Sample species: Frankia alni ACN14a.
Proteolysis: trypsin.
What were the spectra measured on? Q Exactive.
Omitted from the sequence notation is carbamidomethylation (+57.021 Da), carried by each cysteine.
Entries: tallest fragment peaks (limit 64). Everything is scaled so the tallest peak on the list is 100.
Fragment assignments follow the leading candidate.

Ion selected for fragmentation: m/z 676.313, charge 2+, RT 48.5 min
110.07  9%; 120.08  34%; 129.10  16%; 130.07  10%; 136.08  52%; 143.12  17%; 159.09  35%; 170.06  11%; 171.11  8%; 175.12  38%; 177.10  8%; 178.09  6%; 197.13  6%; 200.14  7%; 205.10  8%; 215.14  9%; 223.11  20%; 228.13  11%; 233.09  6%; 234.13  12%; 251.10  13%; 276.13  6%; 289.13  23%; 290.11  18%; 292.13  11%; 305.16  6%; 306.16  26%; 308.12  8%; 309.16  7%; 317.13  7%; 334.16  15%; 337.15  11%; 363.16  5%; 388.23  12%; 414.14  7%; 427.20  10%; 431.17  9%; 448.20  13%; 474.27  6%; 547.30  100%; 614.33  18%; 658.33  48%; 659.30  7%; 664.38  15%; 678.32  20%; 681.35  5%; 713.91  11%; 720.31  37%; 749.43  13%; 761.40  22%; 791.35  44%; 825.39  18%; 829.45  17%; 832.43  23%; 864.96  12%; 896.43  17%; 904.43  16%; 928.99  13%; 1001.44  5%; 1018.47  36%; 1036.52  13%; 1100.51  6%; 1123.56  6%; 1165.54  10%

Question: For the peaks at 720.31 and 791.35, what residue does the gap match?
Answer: A residue mass of 71.04, that of alanine (A), matches the observed gap of 71.04.

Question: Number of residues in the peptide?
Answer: Number of residues: 11.

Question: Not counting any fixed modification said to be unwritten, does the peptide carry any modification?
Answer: None.

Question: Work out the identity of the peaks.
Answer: 175.12 y1 +R, 388.23 y3 +NV, 720.31 y6 +GCD, 791.35 y7 +A, 904.43 y8 +L, 1018.47 y9 +N, 1165.54 y10 +F, 334.16 b2 +WF, 448.20 b3 +N, 1001.44 y9-NH3, 431.17 b3-NH3, 306.16 a2, 120.08 Imm-F, 159.09 Imm-W

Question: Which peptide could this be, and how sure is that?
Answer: WFNLAGCDNVR
Probability correct: 99%
Next best: n/a

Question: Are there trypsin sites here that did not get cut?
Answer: None were missed.